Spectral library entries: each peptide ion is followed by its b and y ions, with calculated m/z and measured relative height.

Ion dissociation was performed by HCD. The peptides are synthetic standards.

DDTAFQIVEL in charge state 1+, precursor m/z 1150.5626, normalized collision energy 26
332.109 = 8 b(3)
360.213 = 4 y(3)
403.146 = 29 b(4)
473.297 = 3 y(4)
550.214 = 31 b(5)
601.356 = 12 y(5)
678.273 = 68 b(6)
748.424 = 5 y(6)
791.357 = 100 b(7)
890.425 = 46 b(8)
1019.468 = 20 b(9)

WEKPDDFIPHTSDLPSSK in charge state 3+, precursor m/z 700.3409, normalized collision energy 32
147.113 = 15 y(1)
234.145 = 16 y(2)
316.129 = 27 b(2)
321.177 = 4 y(3)
418.230 = 40 y(4)
444.224 = 6 b(3)
459.703 = 2 b(7)^2
486.243 = 16 y(9)^2
531.314 = 29 y(5)
534.770 = 49 y(10)^2
633.301 = 11 b(10)^2
656.304 = 3 b(5)
683.825 = 3 b(11)^2
722.359 = 6 y(13)^2
733.373 = 17 y(7)
771.331 = 9 b(6)
784.854 = 10 b(13)^2
828.399 = 39 y(15)^2
834.420 = 49 y(8)
841.396 = 3 b(14)^2
892.447 = 13 y(16)^2
918.399 = 22 b(7)
956.968 = 3 y(17)^2
971.479 = 17 y(9)
1031.483 = 19 b(8)
1068.532 = 100 y(10)
1181.616 = 3 y(11)

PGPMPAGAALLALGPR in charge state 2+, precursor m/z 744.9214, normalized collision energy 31
155.081 = 21 b(2)
175.119 = 4 y(1)
252.134 = 30 b(3)
329.193 = 7 y(3)
383.175 = 34 b(4)
442.277 = 4 y(4)
480.228 = 2 b(5)
513.314 = 6 y(5)
551.265 = 4 b(6)
553.838 = 35 y(12)^2
619.358 = 3 y(13)^2
667.884 = 6 y(14)^2
696.395 = 9 y(15)^2
810.520 = 9 y(8)
881.557 = 5 y(9)
938.578 = 18 y(10)
976.528 = 4 b(11)
1009.615 = 11 y(11)
1106.668 = 100 y(12)
1237.708 = 7 y(13)

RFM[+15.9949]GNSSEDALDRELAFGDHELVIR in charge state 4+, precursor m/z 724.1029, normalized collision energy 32
175.119 = 39 y(1)
288.203 = 8 y(2)
355.158 = 5 b(6)^2
383.732 = 87 y(6)^2
387.271 = 21 y(3)
441.246 = 17 y(7)^2
451.212 = 8 b(3)
469.756 = 15 y(8)^2
500.355 = 79 y(4)
518.951 = 30 y(13)^3
543.291 = 16 y(9)^2
618.667 = 62 y(16)^3
622.277 = 8 b(5)
629.398 = 89 y(5)
635.351 = 7 y(11)^2
657.009 = 13 y(17)^3
755.671 = 21 b(20)^3
766.457 = 23 y(6)
796.341 = 8 b(7)
798.685 = 39 b(21)^3
812.855 = 16 b(14)^2
869.397 = 26 b(15)^2
869.403 = 26 b(23)^3
881.484 = 13 y(7)
891.979 = 15 y(15)^2
904.915 = 39 b(16)^2
927.497 = 10 y(16)^2
938.505 = 25 y(8)
978.449 = 19 b(17)^2
985.010 = 21 y(17)^2
1006.960 = 12 b(18)^2
1040.410 = 22 b(9)
1049.532 = 12 y(18)^2
1064.474 = 100 b(19)^2
1085.574 = 10 y(9)
1156.611 = 7 y(10)
1339.558 = 7 b(12)

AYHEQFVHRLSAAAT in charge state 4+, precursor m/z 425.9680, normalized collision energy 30
120.066 = 100 y(1)
191.103 = 5 y(2)
235.108 = 4 b(2)
372.167 = 24 b(3)
390.193 = 4 b(9)^3
456.898 = 31 b(11)^3
480.577 = 22 b(12)^3
501.209 = 14 b(4)
504.257 = 15 b(13)^3
533.293 = 3 y(6)
584.786 = 17 b(9)^2
629.268 = 14 b(5)
641.328 = 13 b(10)^2
684.844 = 51 b(11)^2
720.363 = 69 b(12)^2
755.881 = 41 b(13)^2
776.336 = 16 b(6)
875.405 = 5 b(7)

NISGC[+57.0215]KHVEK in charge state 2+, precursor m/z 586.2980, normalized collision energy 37
147.113 = 31 y(1)
228.134 = 34 b(2)
276.155 = 17 y(2)
315.166 = 6 b(3)
375.224 = 13 y(3)
400.708 = 2 y(6)^2
472.735 = 24 y(8)^2
512.283 = 32 y(4)
529.277 = 3 y(9)^2
640.378 = 10 y(5)
800.408 = 4 y(6)
857.430 = 23 y(7)
896.441 = 4 b(8)
944.462 = 100 y(8)

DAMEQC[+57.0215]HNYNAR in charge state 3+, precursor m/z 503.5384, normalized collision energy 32
175.119 = 11 y(1)
187.071 = 35 b(2)
246.156 = 7 y(2)
318.112 = 5 b(3)
360.199 = 10 y(3)
387.686 = 19 y(6)^2
467.701 = 31 y(7)^2
531.730 = 11 y(8)^2
596.252 = 56 y(9)^2
637.305 = 36 y(5)
661.772 = 100 y(10)^2
774.364 = 35 y(6)
934.395 = 28 y(7)

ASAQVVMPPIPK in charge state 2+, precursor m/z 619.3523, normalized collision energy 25
147.113 = 2 y(1)
159.076 = 6 b(2)
230.114 = 2 b(3)
244.166 = 52 y(2)
341.701 = 1 y(6)^2
357.250 = 1 y(3)
358.172 = 27 b(4)
391.236 = 1 y(7)^2
440.770 = 1 y(8)^2
454.302 = 3 y(4)
457.241 = 30 b(5)
504.799 = 8 y(9)^2
540.318 = 3 y(10)^2
551.355 = 79 y(5)
556.309 = 16 b(6)
583.834 = 1 y(11)^2
682.396 = 49 y(6)
687.349 = 18 b(7)
781.464 = 100 y(7)
784.402 = 1 b(8)
880.532 = 52 y(8)
994.539 = 17 b(10)
1008.591 = 7 y(9)
1079.628 = 3 y(10)
1091.592 = 1 b(11)